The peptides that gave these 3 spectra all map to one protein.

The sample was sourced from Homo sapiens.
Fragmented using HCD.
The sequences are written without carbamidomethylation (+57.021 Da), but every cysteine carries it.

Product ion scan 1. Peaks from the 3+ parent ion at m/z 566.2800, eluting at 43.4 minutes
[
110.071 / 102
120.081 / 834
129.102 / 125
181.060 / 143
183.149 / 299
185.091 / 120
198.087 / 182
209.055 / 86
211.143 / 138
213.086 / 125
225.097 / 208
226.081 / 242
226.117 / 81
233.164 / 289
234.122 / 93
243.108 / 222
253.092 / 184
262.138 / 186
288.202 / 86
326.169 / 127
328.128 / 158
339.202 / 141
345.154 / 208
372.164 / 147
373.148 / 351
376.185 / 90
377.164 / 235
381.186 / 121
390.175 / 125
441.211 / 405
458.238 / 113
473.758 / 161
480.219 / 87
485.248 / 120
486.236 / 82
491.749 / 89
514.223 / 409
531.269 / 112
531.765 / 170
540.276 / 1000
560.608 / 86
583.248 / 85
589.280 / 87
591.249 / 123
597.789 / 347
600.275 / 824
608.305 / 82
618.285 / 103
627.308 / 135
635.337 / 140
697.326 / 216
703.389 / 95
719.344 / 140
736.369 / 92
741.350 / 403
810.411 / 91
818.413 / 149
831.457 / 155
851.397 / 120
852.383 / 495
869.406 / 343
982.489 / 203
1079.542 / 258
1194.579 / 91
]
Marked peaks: 262.138 -> y2 +KD; 377.164 -> y3 +D; 514.223 -> y4 +H; 627.308 -> y5 +L; 741.350 -> y6 +N; 869.406 -> y7 +Q; 982.489 -> y8 +L; 491.749 -> y8²⁺; 1079.542 -> y9 +P; 540.276 -> y9²⁺; 1194.579 -> y10 +D; 597.789 -> y10²⁺; 243.108 -> b2 +QN; 390.175 -> b3 +F; 618.285 -> b5 +ID; 851.397 -> y7-H2O; 852.383 -> y7-NH3; 531.269 -> y9-H2O²⁺; 531.765 -> y9-NH3²⁺; 589.280 -> y10-NH3²⁺; 719.344 -> y12-NH3²⁺; 225.097 -> b2-H2O; 226.081 -> b2-NH3; 372.164 -> b3-H2O; 373.148 -> b3-NH3; 485.248 -> b4-H2O; 486.236 -> b4-NH3; 600.275 -> b5-H2O; 697.326 -> b6-H2O; 810.411 -> b7-H2O; 560.608 -> p-NH3³⁺; 183.149 -> int PL-CO; 185.091 -> int DP-CO; 211.143 -> int PL; 213.086 -> int DP; 253.092 -> int HD; 326.169 -> int IDP; 339.202 -> int PLQ; 376.185 -> int FID; 381.186 -> int HDK; 480.219 -> int NLHD; 703.389 -> int PLQNLH; 110.071 -> imm H; 120.081 -> imm F
Candidate sequences: {"QNFIDPLQNLHDKD": "99%"}

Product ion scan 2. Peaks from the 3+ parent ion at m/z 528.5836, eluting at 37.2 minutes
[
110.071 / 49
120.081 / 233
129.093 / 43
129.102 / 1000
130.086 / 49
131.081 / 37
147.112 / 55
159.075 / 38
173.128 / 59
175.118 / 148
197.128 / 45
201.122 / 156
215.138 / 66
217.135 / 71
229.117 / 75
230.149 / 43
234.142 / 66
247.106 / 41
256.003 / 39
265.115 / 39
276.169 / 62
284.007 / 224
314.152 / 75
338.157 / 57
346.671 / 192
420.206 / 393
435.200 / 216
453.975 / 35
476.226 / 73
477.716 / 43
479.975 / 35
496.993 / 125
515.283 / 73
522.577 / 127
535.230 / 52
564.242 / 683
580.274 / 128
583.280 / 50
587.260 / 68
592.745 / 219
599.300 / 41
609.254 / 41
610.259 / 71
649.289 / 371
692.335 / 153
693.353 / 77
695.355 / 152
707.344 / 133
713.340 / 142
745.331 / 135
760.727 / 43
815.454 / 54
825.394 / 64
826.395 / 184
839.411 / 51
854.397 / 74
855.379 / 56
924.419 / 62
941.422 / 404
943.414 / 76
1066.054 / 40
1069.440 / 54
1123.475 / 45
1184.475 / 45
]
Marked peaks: 175.118 -> y1 +R; 435.200 -> y3 +ME; 564.242 -> y4 +E; 692.335 -> y5 +K; 346.671 -> y5²⁺; 839.411 -> y6 +F; 420.206 -> y6²⁺; 477.716 -> y7²⁺ +D; 535.230 -> y8²⁺ +D; 1184.475 -> y9 +D; 592.745 -> y9²⁺; 649.289 -> y10²⁺ +L; 713.340 -> y11²⁺ +K; 159.075 -> b2 +GT; 515.283 -> b5 +KLD; 745.331 -> b7 +DD; 338.157 -> y5-NH3²⁺; 131.081 -> a2; 522.577 -> p-H2O³⁺; 201.122 -> int LD-CO; 229.117 -> int LD; 230.149 -> int TK; 276.169 -> int FK; 120.081 -> imm F
Candidate sequences: {"GTKLDDDFKEMER": "99%"}

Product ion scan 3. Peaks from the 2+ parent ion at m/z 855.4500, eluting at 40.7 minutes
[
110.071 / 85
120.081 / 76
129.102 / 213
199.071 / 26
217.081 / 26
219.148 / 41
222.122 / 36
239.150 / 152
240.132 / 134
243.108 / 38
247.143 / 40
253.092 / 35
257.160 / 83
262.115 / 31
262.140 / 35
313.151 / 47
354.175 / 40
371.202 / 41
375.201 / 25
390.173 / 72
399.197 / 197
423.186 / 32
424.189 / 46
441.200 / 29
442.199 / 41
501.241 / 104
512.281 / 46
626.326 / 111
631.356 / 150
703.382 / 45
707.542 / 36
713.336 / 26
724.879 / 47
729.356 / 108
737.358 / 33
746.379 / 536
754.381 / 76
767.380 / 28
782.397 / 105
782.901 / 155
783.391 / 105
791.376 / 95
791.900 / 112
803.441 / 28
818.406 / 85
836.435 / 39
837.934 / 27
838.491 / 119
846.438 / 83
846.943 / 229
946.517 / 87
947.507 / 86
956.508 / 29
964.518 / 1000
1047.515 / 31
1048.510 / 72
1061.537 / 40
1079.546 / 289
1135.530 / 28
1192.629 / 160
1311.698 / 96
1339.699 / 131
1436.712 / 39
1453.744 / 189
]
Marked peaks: 262.140 -> y2 +DK; 399.197 -> y3 +H; 512.281 -> y4 +L; 626.326 -> y5 +N; 754.381 -> y6 +Q; 964.518 -> y8 +PL; 1079.546 -> y9 +D; 1192.629 -> y10 +I; 1339.699 -> y11 +F; 1453.744 -> y12 +N; 257.160 -> b2 +KQ; 371.202 -> b3 +N; 631.356 -> b5 +FI; 746.379 -> b6 +D; 956.508 -> b8 +PL; 1311.698 -> b11 +QNL; 724.879 -> b12²⁺ +H; 782.397 -> b13²⁺ +D; 129.102 -> y1-H2O; 737.358 -> y6-NH3; 946.517 -> y8-H2O; 1061.537 -> y9-H2O; 1436.712 -> y12-NH3; 239.150 -> b2-H2O; 240.132 -> b2-NH3; 354.175 -> b3-NH3; 501.241 -> b4-NH3; 729.356 -> b6-NH3; 846.438 -> p-H2O²⁺; 846.943 -> p-NH3²⁺; 243.108 -> int QN; 253.092 -> int HD; 375.201 -> int NFI; 390.173 -> int QNF; 703.382 -> int PLQNLH; 110.071 -> imm H; 120.081 -> imm F; 782.901 -> b13²⁺ iso1
Candidate sequences: {"KQNFIDPLQNLHDK": "99%"}

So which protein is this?
Endophilin-A1 (SH3GL2, Q99962).

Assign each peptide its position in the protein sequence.
GTKLDDDFKEMER (26-38), KQNFIDPLQNLHDK (136-149), QNFIDPLQNLHDKD (137-150).

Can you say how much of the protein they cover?
The peptides cover 28 of the 352 residues, i.e. 8%.